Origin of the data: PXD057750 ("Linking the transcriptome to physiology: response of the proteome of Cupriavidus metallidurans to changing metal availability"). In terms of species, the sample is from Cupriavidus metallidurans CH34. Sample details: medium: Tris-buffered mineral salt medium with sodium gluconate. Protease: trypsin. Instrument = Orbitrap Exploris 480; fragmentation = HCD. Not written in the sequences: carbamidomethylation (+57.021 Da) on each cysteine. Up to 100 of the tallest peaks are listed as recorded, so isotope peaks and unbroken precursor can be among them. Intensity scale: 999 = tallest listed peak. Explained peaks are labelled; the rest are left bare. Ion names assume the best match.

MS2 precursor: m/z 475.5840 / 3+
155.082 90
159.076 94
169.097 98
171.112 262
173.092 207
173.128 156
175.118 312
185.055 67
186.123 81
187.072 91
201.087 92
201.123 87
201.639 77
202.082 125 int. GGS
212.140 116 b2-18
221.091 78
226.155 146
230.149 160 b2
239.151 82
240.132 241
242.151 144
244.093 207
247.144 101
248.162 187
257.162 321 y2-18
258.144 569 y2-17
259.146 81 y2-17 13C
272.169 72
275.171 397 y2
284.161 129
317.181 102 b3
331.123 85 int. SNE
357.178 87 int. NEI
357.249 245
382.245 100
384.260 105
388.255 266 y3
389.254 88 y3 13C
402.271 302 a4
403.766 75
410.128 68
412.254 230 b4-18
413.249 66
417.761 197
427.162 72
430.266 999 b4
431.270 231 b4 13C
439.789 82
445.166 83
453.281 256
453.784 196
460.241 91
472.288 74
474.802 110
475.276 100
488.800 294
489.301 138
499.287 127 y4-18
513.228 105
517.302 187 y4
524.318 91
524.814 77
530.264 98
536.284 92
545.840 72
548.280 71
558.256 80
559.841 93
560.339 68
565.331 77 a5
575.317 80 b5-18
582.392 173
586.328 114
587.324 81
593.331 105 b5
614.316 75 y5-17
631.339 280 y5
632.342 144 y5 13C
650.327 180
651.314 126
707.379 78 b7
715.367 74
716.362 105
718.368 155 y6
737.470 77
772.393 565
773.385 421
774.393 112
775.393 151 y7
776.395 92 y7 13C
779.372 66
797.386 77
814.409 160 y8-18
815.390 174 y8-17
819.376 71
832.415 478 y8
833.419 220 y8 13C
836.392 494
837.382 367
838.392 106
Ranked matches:
1) KTSIYGGSNEIQK	very high
Modified residues: none | Chemical formula: C61H101N17O22 | Theoretical neutral mass: 1423.7307 Da | Mass error: -0.4 ppm | Bonds covered: 10 of 12 | From protein: Acyl-CoA dehydrogenase (Rmet_0944, Q1LPU6) | Location: 378-390 | Species: Cupriavidus metallidurans | Stretches of unproven order: K1-T2, Q12-K13
Another precursor seems to contribute: IGENM(ox)TIR [z=2] - b2 171.112, y1 175.118, y4 536.284, y5 650.327, y6 779.372, y7 836.392